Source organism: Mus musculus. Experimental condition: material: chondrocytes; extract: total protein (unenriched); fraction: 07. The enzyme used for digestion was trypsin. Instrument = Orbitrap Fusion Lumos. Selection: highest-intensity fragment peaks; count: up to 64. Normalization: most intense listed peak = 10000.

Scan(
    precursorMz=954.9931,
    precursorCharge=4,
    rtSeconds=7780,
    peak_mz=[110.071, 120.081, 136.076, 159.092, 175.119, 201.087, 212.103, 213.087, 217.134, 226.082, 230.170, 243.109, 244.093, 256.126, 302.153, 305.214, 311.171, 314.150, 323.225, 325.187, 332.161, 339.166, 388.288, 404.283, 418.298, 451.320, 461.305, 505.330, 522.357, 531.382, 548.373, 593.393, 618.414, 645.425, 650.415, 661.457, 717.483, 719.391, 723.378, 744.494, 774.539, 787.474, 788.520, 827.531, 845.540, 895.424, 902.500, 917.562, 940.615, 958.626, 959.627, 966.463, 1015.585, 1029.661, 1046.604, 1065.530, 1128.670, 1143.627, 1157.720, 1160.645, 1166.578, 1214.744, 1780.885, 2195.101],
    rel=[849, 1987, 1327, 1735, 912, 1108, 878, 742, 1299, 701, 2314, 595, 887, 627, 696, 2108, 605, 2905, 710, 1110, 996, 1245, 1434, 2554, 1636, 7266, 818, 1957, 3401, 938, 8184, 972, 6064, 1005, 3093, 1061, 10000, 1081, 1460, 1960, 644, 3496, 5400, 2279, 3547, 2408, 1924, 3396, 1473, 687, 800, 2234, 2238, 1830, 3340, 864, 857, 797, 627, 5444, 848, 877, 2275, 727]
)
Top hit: [+304.2071]-VTLVAEENPFSMGMLLSEEC[+57.0215]FILDHGAAK[+304.2071]
Est. probability: 99%
Other possibilities: n/a
Modified residues: a TMTpro tag on the N-terminus, carbamidomethylation on C20 and a TMTpro tag on K29; Calculated monoisotopic mass: 3815.9433 Da; Backbone bonds with an ion: 18 of 28; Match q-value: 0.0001; Organism: Mus musculus; Stretches of unproven order: P9-M12, G13-L16, S17-F21
Peak identities:
ion	m/z
y1 +K[+304.2071]	451.320
y2 +A	522.357
y3 +A	593.393
y4 +G	650.415
y5 +H	787.474
y6 +D	902.500
y7 +L	1015.585
y8 +I	1128.670
y13	1780.885
y17	2195.101
b1 +[+304.2071]-V	404.283
b2 +T	505.330
b3 +L	618.414
b4 +V	717.483
b5 +A	788.520
b6 +E	917.562
b7 +E	1046.604
b8 +N	1160.645
b8-NH3	1143.627
internal-AE	201.087
internal-NP	212.103
internal-EN-H2O	226.082
internal-EN	244.093
internal-GML	302.153
internal-PFS-H2O	314.150
internal-PFS	332.161
imm. H	110.071
imm. F	120.081
cleaved tag	305.214